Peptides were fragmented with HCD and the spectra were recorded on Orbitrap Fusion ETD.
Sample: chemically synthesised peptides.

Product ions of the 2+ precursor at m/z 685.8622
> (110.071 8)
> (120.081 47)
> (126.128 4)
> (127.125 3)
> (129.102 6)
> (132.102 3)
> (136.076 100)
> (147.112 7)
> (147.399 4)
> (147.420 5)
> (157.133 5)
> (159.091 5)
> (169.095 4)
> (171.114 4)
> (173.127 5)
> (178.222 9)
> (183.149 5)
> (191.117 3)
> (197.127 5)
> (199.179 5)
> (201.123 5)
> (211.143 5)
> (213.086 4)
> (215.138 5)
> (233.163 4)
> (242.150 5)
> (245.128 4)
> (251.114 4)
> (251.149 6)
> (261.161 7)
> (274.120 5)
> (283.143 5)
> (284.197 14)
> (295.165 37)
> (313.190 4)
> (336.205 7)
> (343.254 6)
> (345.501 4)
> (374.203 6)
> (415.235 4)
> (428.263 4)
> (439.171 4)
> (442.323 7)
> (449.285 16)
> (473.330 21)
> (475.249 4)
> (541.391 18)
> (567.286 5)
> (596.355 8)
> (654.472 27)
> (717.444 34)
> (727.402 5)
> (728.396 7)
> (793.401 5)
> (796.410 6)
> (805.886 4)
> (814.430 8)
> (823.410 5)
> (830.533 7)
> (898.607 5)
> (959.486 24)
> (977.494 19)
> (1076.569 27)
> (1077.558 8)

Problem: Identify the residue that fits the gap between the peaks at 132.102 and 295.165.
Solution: gap=163.063; residue=tyrosine (Y); residue mass=163.063

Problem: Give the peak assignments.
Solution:
| m/z | ion |
|---|---|
| 132.102 | y1 +L |
| 295.165 | y2 +Y |
| 336.205 | b3 +VVH |
| 449.285 | b4 +L |
| 596.355 | b5 +F |
| 727.402 | b6 +M |
| 814.430 | b7 +S |
| 977.494 | b8 +Y |
| 1076.569 | b9 +V |
| 796.410 | b7-H2O |
| 959.486 | b8-H2O |
| 233.163 | int. LF-CO |
| 251.149 | int. HL |
| 261.161 | int. LF |
| 110.071 | imm. H |
| 120.081 | imm. F |
| 136.076 | imm. Y |
| 1077.558 | b9 isotope |

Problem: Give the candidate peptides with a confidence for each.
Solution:
1) VVHLFMSYVYL (confidence 99%)